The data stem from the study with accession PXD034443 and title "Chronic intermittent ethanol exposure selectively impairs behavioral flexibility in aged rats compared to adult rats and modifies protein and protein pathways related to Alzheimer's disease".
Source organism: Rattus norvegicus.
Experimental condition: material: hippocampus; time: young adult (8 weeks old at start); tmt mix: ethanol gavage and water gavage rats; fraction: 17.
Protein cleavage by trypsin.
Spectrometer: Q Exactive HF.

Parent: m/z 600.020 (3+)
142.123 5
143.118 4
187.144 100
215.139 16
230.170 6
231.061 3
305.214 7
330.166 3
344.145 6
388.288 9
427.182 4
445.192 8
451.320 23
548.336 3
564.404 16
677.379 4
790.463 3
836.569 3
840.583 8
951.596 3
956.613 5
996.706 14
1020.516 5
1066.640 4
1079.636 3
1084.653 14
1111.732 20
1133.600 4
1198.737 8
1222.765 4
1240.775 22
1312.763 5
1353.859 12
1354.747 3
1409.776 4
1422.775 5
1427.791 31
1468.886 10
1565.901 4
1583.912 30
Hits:
1) TIDDLEDK[TMTpro]LK[TMTpro], 99%
Elemental formula: C67[13C]14H138N14[15N]4O26
Calculated monoisotopic mass: 1797.0381 Da
Intensity explained: 71%
Bonds covered: 8 of 9
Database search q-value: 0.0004
Source protein: Tropomyosin alpha-3 chain (Tpm3, Q63610)
Species: Rattus norvegicus
Labelled peaks: y1 (451.32), y2 (564.40), y3 (996.71), y4 (1111.73), y5 (1240.78), y6 (1353.86), y7 (1468.89), y8 (1583.91), b2 (215.14), b3 (330.17), b4 (445.19), y5-H2O (1222.77), y8-H2O (1565.90), b4-H2O (427.18), a2 (187.14), internal-DD (231.06), internal-IDD (344.15), internal-DK[TMTpro] (548.34), internal-EDK[TMTpro] (677.38), internal-LEDK[TMTpro] (790.46), cleaved tag (305.21)